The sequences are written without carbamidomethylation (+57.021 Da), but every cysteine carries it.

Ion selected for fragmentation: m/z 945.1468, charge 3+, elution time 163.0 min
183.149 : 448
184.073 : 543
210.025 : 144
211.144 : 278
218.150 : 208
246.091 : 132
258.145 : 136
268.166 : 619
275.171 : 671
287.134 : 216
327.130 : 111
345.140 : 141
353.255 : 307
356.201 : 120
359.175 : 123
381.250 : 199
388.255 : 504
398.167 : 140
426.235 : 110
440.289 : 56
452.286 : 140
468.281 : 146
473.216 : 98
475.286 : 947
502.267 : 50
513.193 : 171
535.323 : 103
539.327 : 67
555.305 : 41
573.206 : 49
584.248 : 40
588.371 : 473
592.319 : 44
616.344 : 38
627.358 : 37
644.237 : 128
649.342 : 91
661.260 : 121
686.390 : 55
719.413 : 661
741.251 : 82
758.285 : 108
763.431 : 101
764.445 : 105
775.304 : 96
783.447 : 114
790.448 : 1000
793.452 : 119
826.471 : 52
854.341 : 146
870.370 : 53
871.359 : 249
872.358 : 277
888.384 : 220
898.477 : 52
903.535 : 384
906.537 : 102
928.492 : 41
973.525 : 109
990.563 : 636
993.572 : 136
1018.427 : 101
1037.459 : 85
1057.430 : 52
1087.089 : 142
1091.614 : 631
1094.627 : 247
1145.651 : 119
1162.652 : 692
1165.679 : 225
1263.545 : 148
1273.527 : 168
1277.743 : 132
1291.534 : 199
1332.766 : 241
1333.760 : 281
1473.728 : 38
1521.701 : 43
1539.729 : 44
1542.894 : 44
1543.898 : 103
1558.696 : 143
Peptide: unknown
Precursor neutral mass: 2832.419 Da

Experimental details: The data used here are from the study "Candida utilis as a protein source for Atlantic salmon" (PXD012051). Organism(s): Salmo salar. Recorded for this sample: material: blood plasma. The protein sample was treated with trypsin for digestion. Measured on Q Exactive.